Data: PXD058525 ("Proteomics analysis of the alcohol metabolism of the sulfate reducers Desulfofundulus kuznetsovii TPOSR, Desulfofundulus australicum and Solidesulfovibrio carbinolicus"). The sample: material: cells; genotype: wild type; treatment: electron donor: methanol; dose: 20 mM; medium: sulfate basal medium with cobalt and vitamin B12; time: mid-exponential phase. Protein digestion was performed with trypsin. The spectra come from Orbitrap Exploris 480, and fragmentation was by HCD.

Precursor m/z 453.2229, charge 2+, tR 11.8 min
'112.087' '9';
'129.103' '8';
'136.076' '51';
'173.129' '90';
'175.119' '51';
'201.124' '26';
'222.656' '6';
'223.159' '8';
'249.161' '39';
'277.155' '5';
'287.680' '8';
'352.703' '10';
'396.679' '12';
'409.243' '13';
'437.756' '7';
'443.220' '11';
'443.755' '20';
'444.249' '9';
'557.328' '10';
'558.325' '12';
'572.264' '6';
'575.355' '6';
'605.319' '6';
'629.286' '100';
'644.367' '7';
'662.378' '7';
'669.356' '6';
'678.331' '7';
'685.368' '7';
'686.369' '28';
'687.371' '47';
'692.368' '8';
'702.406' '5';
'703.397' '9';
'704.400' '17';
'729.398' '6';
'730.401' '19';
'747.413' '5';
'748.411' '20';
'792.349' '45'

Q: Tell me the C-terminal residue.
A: It is arginine (R).

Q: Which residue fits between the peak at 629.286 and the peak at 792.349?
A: The spacing comes out at 163.063. That corresponds to tyrosine (Y), residue mass 163.063.

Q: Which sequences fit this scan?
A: LYGEMHR
Conf.: secure
Other candidates: none in contention

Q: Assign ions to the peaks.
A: 112.087 imm R-NH3; 136.076 imm Y; 175.119 y1+; 249.161 a2+; 277.155 b2+; 396.679 y6++; 443.220 y3+; 572.264 y4+; 629.286 y5+; 792.349 y6+

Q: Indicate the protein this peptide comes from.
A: Glycosyltransferase (C3Y92_01735, A0A4P6HXP2, Solidesulfovibrio carbinolicus), residues 171 to 177.

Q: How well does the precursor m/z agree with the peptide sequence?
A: A theoretical m/z of 453.2185 puts the error at +9.6 ppm.

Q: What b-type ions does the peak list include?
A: b2.